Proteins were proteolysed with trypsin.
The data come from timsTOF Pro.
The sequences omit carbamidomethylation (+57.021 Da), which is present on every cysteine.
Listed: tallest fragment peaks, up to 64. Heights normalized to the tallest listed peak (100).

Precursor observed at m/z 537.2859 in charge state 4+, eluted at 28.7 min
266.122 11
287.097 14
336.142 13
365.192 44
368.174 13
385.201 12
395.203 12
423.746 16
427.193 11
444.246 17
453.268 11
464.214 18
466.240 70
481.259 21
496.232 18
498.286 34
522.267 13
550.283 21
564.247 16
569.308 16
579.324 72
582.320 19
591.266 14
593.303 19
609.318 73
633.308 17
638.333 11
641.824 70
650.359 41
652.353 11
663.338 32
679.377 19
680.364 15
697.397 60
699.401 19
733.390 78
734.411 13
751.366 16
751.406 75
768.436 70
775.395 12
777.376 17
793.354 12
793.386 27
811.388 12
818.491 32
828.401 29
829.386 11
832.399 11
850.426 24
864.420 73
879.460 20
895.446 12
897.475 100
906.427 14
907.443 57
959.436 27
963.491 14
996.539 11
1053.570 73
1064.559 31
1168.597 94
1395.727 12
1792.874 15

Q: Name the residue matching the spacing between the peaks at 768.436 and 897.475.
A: Spacing 129.039 -> glutamate (E), residue mass 129.043.

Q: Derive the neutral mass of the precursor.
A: The value is 2145.114 Da, the product of (m/z − 1.00728) and 4.

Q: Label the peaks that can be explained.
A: 444.25: y4 | 697.40: y6 | 768.44: y7 | 897.48: y8 | 996.54: y9 | 1053.57: y10 | 1168.60: y11 | 641.82: y12++ | 1395.73: y13 | 395.20: b4 | 466.24: b5 | 579.32: b6 | 650.36: b7 | 751.41: b8 | 679.38: y6-H2O | 680.36: y6-NH3 | 879.46: y8-H2O | 633.31: y12-NH3++ | 775.40: y15-H2O++ | 733.39: b8-H2O | 423.75: b9-H2O++ | 481.26: b10-NH3++ | 266.12: int HGA | 287.10: int NDG | 365.19: int VHGA

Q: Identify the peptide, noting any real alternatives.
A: TVHGALATLNDGVEAPRPAEK
Conf.: confident
Alternatives: none

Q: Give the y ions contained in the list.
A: y4, y6, y7, y8, y9, y10, y11, y12 and y13.

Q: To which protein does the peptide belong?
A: ROS/MUCR transcriptional regulator (CCNA_01418, A0A0H3C7B0), residues 47 to 67.